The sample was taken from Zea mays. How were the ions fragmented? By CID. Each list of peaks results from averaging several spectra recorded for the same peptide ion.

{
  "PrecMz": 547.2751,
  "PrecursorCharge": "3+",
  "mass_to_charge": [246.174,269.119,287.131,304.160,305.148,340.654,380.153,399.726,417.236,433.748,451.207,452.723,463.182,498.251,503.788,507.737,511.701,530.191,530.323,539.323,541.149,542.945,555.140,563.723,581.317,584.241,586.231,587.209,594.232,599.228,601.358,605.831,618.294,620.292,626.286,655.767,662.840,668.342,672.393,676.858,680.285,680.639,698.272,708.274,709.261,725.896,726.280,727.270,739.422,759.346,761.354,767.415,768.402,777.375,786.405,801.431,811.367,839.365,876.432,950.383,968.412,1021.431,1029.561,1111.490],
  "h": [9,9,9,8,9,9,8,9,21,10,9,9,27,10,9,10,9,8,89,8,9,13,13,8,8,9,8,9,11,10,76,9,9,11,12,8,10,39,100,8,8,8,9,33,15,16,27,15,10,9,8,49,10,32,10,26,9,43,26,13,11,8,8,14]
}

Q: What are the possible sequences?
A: EDVHMNIEAALIER
Confidence: firm
Alternative assignments: none in contention

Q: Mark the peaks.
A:
mz,ion
672.39,y6
530.32,y4
601.36,y5
839.37,b7
708.27,b6-H2O
463.18,b4-H2O
726.28,b6
801.43,y7
417.24,y3
709.26,b6-NH3
950.38,b8-H2O
594.23,b5-H2O
968.41,b8
511.70,b9-NH3^2+
287.13,y2-NH3
811.37,a7
304.16,y2
1021.43,b9-H2O

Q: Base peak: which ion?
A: m/z 672.393 corresponds to y6, i.e. the last 6 residues (AALIER), charge 1+.